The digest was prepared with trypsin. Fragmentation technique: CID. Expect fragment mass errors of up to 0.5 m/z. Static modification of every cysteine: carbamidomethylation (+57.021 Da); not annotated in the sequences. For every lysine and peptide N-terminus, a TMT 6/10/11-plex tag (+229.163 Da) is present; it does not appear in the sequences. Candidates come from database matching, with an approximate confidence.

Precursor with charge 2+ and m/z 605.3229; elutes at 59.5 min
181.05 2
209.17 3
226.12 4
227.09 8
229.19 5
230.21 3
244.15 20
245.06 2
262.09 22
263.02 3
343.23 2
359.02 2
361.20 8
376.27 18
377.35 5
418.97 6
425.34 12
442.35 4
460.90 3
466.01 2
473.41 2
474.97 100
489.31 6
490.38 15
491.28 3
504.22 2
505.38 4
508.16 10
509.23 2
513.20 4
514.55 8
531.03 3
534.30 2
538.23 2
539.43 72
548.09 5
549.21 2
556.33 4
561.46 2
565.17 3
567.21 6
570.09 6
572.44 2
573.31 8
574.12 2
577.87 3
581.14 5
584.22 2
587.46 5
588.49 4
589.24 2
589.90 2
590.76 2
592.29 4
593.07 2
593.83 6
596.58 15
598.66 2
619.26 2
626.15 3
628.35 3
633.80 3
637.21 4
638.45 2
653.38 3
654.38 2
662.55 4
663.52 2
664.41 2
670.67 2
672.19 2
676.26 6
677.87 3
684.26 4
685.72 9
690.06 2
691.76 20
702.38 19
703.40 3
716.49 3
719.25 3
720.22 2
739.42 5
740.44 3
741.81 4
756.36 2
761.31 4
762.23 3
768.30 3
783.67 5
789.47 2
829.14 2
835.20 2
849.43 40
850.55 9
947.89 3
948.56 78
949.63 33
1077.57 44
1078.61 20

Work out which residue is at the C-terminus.
That is asparagine (N).

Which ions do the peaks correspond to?
y2 = 262.09 | y3 = 361.20 | y4 = 508.16 | y5 = 637.21 | y6 = 768.30 | b2 = 442.35 | b3 = 573.31 | b4 = 702.38 | b5 = 849.43 | b6 = 948.56 | b7 = 1077.57 | y2-H2O = 244.15 | y5-H2O = 619.26 | parent-H2O++ = 596.58 | y4 isotope = 509.23 | b3 isotope = 574.12 | b4 isotope = 703.40 | b5 isotope = 850.55 | b6 isotope = 949.63 | b7 isotope = 1078.61

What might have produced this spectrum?
VLMEFVEN
Confidence: near certain